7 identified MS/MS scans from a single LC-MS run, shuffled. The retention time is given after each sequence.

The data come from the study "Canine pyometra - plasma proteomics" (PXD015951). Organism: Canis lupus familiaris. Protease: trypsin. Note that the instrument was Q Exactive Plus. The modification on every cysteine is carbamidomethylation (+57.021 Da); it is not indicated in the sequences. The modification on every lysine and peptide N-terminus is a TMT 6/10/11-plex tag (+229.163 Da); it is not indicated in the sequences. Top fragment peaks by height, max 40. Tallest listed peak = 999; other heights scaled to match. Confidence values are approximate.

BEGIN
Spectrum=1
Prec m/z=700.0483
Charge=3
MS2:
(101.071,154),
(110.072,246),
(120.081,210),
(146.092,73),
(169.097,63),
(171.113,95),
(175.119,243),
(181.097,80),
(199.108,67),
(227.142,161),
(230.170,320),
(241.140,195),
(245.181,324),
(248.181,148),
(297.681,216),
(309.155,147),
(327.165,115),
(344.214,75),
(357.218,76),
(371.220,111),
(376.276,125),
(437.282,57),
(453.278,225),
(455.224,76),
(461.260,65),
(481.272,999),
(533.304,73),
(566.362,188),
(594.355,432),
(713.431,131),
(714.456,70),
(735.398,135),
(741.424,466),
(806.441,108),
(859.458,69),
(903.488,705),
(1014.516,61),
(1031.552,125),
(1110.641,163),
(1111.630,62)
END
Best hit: GGHIFPTQQPATTTVASR
ID confidence: firm, 99%
Lower-ranked matches: -
Peaks accounted for:
  175.119 y1
  533.304 y5
  735.398 y7
  806.441 y8
  903.488 y9
  1031.552 y10
  344.214 b2
  481.272 b3
  241.140 b3^2
  594.355 b4
  297.681 b4^2
  741.424 b5
  371.220 b5^2
  1014.516 y10-NH3
  461.260 b7-H2O^2
  453.278 a3
  566.362 a4
  713.431 a5
  169.097 internal-PA
  171.113 internal-VA
  181.097 internal-PT-H2O
  199.108 internal-PT
  309.155 internal-PTQ-H2O
  327.165 internal-PTQ
  455.224 internal-PTQQ
  101.071 Imm-Q
  110.072 Imm-H
  120.081 Imm-F
  230.170 whole tag
Elution time: 66.1 minutes

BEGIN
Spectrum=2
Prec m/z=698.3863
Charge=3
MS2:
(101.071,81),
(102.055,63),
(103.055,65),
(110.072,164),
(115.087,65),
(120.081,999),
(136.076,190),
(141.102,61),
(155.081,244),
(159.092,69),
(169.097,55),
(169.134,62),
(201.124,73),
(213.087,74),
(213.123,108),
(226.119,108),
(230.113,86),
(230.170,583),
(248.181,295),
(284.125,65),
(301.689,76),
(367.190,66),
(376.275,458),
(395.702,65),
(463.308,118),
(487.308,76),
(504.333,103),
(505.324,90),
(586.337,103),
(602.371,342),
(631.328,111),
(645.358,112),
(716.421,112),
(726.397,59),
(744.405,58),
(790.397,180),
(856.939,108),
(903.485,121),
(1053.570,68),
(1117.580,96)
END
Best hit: LQDM(+15.99)GLVDLFNPEK
ID confidence: firm, 99%
Lower-ranked matches: -
Peaks accounted for:
  376.275 y1
  505.324 y2
  602.371 y3
  301.689 y3^2
  716.421 y4
  586.337 b3
  790.397 b5
  903.485 b6
  1117.580 b8
  487.308 y2-H2O
  726.397 b5-CH4SO
  101.071 Imm-Q
  102.055 Imm-E
  120.081 Imm-F
  230.170 whole tag
Elution time: 107.6 minutes

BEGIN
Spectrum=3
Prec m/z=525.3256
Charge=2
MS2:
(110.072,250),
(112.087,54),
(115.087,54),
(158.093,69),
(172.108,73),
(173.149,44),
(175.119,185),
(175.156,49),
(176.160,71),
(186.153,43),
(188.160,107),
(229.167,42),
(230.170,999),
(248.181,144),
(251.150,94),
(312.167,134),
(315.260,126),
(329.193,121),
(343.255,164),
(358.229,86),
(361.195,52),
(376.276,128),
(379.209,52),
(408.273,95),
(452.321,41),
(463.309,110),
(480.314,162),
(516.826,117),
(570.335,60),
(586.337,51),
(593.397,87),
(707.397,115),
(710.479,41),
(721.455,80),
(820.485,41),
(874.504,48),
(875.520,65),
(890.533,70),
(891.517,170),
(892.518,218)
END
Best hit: LHLQPGR
ID confidence: firm, 99%
Lower-ranked matches: -
Peaks accounted for:
  175.119 y1
  329.193 y3
  570.335 y5
  707.397 y6
  343.255 b1
  480.314 b2
  593.397 b3
  721.455 b4
  158.093 y1-NH3
  312.167 y3-NH3
  315.260 a1
  452.321 a2
  379.209 internal-HLQ
  110.072 Imm-H
  112.087 Imm-R-NH3
  230.170 whole tag
Elution time: 56.4 minutes

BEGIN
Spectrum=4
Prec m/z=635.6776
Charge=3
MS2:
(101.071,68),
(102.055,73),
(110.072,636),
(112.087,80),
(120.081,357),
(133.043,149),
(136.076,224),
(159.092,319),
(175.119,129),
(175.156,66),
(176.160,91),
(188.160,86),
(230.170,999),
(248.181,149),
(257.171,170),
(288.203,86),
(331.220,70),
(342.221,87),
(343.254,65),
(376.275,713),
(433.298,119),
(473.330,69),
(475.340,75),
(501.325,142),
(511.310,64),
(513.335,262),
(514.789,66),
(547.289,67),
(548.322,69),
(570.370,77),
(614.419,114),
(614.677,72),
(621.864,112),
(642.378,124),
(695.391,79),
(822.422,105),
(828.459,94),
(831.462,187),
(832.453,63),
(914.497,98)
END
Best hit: TLGLCGM(+15.99)VWEHK
ID confidence: firm, 99%
Lower-ranked matches: -
Peaks accounted for:
  376.275 y1
  513.335 y2
  257.171 y2^2
  642.378 y3
  828.459 y4
  331.220 b1
  501.325 b3
  831.462 b6
  914.497 b7-CH4SO
  473.330 a3
  102.055 Imm-E
  110.072 Imm-H
  133.043 Imm-C(cam)
  159.092 Imm-W
  230.170 whole tag
Elution time: 83.2 minutes

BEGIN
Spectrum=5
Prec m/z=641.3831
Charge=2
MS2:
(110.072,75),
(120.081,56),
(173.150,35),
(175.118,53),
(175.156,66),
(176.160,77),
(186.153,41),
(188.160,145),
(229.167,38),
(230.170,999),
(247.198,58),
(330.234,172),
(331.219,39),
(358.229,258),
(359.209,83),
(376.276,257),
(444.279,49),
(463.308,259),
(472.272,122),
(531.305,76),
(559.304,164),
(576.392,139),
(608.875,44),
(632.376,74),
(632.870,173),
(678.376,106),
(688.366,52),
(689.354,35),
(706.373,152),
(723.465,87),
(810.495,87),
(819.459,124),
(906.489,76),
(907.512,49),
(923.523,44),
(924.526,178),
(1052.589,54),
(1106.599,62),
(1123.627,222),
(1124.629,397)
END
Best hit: QNSFLSK
ID confidence: firm, 99%
Lower-ranked matches: -
Peaks accounted for:
  376.276 y1
  463.308 y2
  576.392 y3
  723.465 y4
  810.495 y5
  358.229 b1
  472.272 b2
  559.304 b3
  706.373 b4
  819.459 b5
  906.489 b6
  907.512 y6-NH3
  688.366 b4-H2O
  330.234 a1
  444.279 a2
  531.305 a3
  678.376 a4
  632.376 parent-H2O^2
  632.870 parent-NH3^2
  120.081 Imm-F
  230.170 whole tag
Elution time: 73.0 minutes

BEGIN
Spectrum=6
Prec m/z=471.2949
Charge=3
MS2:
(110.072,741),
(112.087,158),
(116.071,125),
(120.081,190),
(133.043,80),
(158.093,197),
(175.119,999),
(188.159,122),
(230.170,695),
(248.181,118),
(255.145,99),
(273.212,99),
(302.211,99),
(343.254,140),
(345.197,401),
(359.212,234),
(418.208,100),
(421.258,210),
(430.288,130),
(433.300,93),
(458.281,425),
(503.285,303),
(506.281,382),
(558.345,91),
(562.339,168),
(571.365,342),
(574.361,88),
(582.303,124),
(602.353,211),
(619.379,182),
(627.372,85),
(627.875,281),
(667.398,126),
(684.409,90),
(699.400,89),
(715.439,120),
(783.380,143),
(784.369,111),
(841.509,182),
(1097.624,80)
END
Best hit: DLLPPKDR
ID confidence: firm, 98%
Lower-ranked matches: -
Peaks accounted for:
  175.119 y1
  841.509 y5
  421.258 y5^2
  345.197 b1
  458.281 b2
  571.365 b3
  619.379 b7^2
  158.093 y1-NH3
  430.288 a2
  667.398 internal-PPKD
  112.087 Imm-R-NH3
  230.170 whole tag
Elution time: 67.5 minutes

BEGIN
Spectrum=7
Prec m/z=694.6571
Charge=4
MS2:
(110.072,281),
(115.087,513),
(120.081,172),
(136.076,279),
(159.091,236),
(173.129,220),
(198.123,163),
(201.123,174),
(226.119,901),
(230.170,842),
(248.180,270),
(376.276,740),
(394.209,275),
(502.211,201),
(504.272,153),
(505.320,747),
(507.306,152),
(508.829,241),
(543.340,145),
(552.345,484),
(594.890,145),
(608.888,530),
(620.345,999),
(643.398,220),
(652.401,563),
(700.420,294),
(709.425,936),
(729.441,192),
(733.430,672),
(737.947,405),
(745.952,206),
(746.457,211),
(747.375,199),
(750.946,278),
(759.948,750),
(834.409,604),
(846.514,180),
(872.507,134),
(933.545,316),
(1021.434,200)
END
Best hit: KTQLSSLSNTPQVSLLDEK
ID confidence: firm, 99%
Lower-ranked matches: -
Peaks accounted for:
  376.276 y1
  505.320 y2
  620.345 y3
  733.430 y4
  846.514 y5
  933.545 y6
  508.829 b5^2
  552.345 b6^2
  608.888 b7^2
  652.401 b8^2
  709.425 b9^2
  759.948 b10^2
  872.507 b12^2
  543.340 b6-H2O^2
  643.398 b8-H2O^2
  700.420 b9-H2O^2
  750.946 b10-H2O^2
  173.129 internal-LS-CO
  198.123 internal-PQ-CO
  201.123 internal-LS
  226.119 internal-PQ
  230.170 whole tag
Elution time: 89.3 minutes